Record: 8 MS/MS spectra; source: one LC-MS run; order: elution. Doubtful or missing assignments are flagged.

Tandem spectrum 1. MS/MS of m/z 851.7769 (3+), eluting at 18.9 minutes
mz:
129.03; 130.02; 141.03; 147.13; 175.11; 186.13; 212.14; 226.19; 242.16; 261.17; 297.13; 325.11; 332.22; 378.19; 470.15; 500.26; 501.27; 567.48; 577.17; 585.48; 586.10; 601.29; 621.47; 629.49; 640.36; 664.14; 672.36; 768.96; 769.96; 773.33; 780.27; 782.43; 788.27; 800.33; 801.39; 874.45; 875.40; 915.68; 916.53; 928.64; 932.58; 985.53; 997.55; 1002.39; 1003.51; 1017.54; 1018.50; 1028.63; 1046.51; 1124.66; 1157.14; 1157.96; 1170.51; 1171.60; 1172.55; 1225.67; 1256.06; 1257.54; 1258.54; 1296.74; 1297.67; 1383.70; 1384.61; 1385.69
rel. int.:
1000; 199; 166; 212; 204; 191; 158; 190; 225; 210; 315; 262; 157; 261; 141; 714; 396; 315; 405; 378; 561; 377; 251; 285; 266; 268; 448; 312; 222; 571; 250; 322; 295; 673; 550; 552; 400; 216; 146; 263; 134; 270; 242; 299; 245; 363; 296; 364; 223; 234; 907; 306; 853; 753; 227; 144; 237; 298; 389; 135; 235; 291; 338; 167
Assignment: PKETATTAPVQTASPAQTTATPAAGGK [very high, 99%]
Explained peaks: 147.13 y1; 261.17 y3; 332.22 y4; 500.26 y6; 601.29 y7; 672.36 y8; 773.33 y9; 874.45 y10; 1002.39 y11; 1170.51 y13; 586.10 y13++; 1257.54 y14; 629.49 y14++; 226.19 b2; 800.33 b8; 1124.66 b11; 1225.67 b12; 1296.74 b13; 1383.70 b14; 129.03 y1-H2O; 186.13 y2-H2O; 985.53 y11-NH3; 932.58 b19-H2O++; 875.40 y10 iso1; 1171.60 y13 iso1

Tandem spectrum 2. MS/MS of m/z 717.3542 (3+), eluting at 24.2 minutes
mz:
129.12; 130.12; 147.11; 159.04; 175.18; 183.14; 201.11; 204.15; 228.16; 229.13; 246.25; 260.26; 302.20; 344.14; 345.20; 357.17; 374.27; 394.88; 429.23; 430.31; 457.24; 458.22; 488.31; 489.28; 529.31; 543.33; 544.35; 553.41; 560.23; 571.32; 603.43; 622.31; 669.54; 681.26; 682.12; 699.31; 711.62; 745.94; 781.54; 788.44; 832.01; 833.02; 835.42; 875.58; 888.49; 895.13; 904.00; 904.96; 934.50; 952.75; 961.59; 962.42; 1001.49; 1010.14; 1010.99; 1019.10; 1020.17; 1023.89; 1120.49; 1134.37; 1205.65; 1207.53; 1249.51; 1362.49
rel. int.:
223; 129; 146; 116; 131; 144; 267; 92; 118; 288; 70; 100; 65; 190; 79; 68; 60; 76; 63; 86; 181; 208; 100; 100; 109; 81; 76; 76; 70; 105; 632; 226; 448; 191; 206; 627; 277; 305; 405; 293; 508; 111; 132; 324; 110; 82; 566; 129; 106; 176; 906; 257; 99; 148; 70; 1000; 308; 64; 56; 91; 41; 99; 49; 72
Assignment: LDDGSTAESTRN[+0.9840]NGKPALFR [low, 45%]; else LDDGSTAESTRNN[+0.9840]GKPALFR [very low, 30%]; else none of these [very low, 25%]
Same sequence; the site is what is uncertain.
Explained peaks (best match): 175.18 y1; 603.43 y5; 302.20 y5++; 788.44 y7; 394.88 y7++; 681.26 y12++; 745.94 y13++; 781.54 y14++; 832.01 y15++; 875.58 y16++; 904.00 y17++; 961.59 y18++; 1019.10 y19++; 229.13 b2; 344.14 b3; 1362.49 b13; 895.13 y17-H2O++; 1010.14 y19-H2O++; 571.32 b6-H2O; 201.11 a2 or b4++; 488.31 b5 or y4-H2O; 489.28 b10++ or y4-NH3; 711.62 prec-H2O+++

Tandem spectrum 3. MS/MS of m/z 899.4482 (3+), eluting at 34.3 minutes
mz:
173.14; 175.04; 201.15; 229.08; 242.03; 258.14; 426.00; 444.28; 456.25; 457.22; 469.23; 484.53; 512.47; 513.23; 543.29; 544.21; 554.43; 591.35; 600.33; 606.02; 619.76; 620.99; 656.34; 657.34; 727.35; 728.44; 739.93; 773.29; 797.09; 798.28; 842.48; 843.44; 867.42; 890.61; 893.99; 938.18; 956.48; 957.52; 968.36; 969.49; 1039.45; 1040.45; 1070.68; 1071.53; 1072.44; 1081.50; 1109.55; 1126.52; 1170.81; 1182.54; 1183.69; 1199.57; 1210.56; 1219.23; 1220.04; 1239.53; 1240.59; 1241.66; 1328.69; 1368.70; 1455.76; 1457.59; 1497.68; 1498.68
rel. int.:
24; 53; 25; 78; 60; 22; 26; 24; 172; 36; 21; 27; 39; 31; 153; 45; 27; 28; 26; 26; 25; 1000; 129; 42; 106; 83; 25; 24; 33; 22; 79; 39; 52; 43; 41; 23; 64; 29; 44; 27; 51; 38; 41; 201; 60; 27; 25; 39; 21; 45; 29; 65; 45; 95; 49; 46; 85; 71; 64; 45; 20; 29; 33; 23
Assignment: ASTPAQRQQASLEEQN[+0.9840]NDALSPAIR [low, 55%]; else ASTPAQRQQASLEEQNN[+0.9840]DALSPAIR [low, 40%]; else ASTPAQRQQASLEEQ[+0.9840]NNDALSPAIR [very low, 5%]
Same sequence; the site is what is uncertain.
Explained peaks (best match): 175.04 y1; 456.25 y4; 543.29 y5; 656.34 y6; 727.35 y7; 842.48 y8; 956.48 y9; 1071.53 y10; 1199.57 y11; 600.33 y11++; 1328.69 y12; 1457.59 y13; 1219.23 y22++; 968.36 b9; 1039.45 b10; 1126.52 b11; 1239.53 b12; 1368.70 b13; 1497.68 b14; 1182.54 y11-NH3; 242.03 b3-H2O; 1109.55 b11-NH3; 457.22 y4 iso1; 544.21 y5 iso1; 657.34 y6 iso1; 843.44 y8 iso1; 957.52 y9 iso1; 969.49 b9 iso1; 1040.45 b10 iso1; 1072.44 y10 iso1; 1183.69 y11-NH3 iso1; 1498.68 b14 iso1

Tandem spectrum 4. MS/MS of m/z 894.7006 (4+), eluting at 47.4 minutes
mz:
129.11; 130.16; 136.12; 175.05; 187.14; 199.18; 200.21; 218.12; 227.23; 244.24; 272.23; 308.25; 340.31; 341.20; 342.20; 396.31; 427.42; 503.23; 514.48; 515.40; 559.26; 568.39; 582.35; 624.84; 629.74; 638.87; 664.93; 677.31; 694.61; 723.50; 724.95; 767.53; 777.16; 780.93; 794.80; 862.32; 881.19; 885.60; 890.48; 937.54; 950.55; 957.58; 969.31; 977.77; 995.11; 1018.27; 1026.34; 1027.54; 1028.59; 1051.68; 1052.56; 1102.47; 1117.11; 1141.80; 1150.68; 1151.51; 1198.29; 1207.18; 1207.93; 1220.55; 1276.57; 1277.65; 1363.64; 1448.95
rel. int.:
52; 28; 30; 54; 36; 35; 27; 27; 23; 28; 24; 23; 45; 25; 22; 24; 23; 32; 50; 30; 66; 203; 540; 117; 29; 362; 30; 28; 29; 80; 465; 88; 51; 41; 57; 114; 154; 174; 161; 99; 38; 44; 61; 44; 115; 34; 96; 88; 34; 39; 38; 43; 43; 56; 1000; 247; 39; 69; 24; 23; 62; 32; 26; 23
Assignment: EQIRQAQDGHLPTLDLTASTGISDTSYSGSK[+42.0470]TR [very low, 35%]; else none of these [moderate, 65%]
Explained peaks: 175.05 y1; 677.31 y6; 881.19 y17++; 937.54 y18++; 995.11 y19++; 1051.68 y20++; 1150.68 y22++; 767.53 y22+++; 1207.18 y23++; 969.31 b8; 1026.34 b9; 582.35 b10++; 1276.57 b11; 638.87 b11++; 1117.11 b21++; 890.48 prec-H2O++++; 136.12 Y immonium; 1277.65 b11 iso1

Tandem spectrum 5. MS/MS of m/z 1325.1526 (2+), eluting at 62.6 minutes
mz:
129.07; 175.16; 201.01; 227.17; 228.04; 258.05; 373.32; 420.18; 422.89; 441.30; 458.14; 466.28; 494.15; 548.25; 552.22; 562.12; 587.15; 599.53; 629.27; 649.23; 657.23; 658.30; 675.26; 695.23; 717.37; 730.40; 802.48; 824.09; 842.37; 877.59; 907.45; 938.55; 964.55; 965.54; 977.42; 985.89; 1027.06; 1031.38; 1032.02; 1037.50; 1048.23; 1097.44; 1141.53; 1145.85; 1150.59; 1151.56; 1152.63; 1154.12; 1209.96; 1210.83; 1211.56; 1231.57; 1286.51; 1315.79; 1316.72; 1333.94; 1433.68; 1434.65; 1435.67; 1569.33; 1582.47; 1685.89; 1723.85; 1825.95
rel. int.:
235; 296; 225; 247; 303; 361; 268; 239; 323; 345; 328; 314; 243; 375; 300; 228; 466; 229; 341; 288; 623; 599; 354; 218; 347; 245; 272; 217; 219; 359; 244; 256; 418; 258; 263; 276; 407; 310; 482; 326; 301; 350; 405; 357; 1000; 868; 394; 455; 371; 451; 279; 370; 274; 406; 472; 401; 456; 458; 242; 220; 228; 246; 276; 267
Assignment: AEEQEPELTSTPNFVVEVTKTDGK at M+1 [high, 90%]
Explained peaks: 420.18 y4; 548.25 y5; 649.23 y6; 877.59 y8; 1433.68 y13; 717.37 y13++; 1032.02 y19++; 201.01 b2; 458.14 b4; 587.15 b5; 129.07 y1-H2O; 730.40 y7-H2O; 802.48 y15-H2O++; 1097.44 b10-NH3; 1315.79 prec-H2O++; 1434.65 y13 iso1

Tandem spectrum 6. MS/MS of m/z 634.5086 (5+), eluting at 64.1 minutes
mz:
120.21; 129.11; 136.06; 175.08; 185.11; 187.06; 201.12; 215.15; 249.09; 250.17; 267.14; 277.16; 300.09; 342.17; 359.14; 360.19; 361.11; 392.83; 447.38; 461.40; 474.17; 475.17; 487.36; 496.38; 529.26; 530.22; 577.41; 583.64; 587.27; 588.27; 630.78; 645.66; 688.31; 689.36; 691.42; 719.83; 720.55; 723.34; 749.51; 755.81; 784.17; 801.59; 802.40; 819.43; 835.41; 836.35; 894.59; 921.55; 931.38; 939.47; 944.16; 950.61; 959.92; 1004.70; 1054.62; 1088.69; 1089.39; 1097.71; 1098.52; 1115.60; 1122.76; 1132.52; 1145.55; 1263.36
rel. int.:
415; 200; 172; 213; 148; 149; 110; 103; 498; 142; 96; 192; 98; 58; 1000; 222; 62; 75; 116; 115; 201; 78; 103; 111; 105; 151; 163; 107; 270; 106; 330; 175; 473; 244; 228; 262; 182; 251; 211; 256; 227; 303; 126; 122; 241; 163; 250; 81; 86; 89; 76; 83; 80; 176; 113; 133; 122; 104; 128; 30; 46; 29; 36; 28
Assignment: FEEHLQHEAEERLQTMVSHFTIDPSR at M+2 [very high, 99%]
Explained peaks: 175.08 y1; 359.14 y3; 474.17 y4; 587.27 y5; 688.31 y6; 835.41 y7; 530.22 y9++; 894.59 y15++; 749.51 y19+++; 277.16 b2; 392.83 b6++; 461.40 b7++; 939.47 b15++; 1054.62 b17++; 342.17 y3-NH3; 249.09 a2; 630.78 prec-H2O^5; 120.21 F immonium; 360.19 y3 iso1; 475.17 y4 iso1; 588.27 y5 iso1; 689.36 y6 iso1; 836.35 y7 iso1

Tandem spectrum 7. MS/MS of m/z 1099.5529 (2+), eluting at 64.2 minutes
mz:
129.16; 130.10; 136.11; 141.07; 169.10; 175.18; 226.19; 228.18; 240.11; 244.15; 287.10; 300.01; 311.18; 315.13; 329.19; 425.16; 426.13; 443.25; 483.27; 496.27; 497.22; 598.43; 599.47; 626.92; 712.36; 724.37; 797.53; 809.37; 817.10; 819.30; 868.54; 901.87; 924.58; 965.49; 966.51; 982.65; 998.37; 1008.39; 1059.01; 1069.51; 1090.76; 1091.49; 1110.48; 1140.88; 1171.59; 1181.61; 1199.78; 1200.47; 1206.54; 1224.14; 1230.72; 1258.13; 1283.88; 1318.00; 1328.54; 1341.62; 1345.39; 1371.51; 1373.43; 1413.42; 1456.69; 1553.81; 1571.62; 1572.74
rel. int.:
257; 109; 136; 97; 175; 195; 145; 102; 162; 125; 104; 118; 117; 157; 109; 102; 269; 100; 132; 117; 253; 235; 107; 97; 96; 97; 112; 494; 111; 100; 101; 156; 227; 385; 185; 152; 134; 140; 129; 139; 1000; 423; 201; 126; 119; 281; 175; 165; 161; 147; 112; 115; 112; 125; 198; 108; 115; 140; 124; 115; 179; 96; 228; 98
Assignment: QWQAIDKFAGEN[+0.9840]TIYGSIR [very high, 98%]
Explained peaks: 175.18 y1; 809.37 y7; 924.58 y8; 1110.48 y10; 1181.61 y11; 1328.54 y12; 1456.69 y13; 1571.62 y14; 315.13 b2; 443.25 b3; 1553.81 y14-H2O; 425.16 b3-H2O; 426.13 b3-NH3; 496.27 b4-H2O; 497.22 b4-NH3; 724.37 b6-H2O; 1371.51 b12-H2O; 287.10 a2; 1090.76 prec-H2O++; 1091.49 prec-NH3++; 136.11 Y immonium; 1572.74 y14 iso1

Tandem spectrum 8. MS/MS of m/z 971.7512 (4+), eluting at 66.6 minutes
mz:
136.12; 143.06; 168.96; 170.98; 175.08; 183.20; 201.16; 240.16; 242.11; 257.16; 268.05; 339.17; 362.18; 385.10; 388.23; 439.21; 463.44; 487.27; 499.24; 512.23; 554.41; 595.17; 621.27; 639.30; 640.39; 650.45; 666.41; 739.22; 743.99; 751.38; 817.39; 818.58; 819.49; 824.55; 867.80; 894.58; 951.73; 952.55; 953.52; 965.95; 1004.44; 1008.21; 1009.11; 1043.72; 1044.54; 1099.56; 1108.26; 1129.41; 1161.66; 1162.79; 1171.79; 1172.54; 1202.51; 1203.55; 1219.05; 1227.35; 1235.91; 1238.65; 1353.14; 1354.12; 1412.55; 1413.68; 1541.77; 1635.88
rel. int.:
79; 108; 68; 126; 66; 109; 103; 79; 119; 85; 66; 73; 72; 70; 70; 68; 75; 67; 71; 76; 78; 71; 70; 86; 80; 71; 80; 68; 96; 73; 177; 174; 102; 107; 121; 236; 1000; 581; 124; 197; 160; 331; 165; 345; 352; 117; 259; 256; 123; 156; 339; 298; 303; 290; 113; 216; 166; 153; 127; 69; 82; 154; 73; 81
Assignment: AVAEQGYREPTPIQQQAIPAVLEGRDLMASAQ[+0.9840]TGTGK at M+1 [high, 85%]; else none of these [very low, 15%]
Explained peaks: 362.18 y4; 463.44 y5; 1635.88 y16; 867.80 y17++; 951.73 y19++; 1008.21 y20++; 1044.54 y21++; 1108.26 y22++; 739.22 y22+++; 1235.91 y24++; 824.55 y24+++; 1238.65 y35+++; 170.98 b2; 242.11 b3; 499.24 b5; 1004.44 b9; 1202.51 b11; 650.45 b12++; 1412.55 b13; 143.06 a2; 894.58 y26+++ or y18-H2O++; 1099.56 y22-NH3++ or y22-H2O++; 1171.79 y33+++ or y23++; 1227.35 b35+++ or y24-H2O++; 136.12 Y immonium; 1203.55 b11 iso1

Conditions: Proteolytic enzyme: trypsin. Run on Orbitrap Fusion, fragmented with HCD. Expect fragment mass errors of up to 0.5 m/z.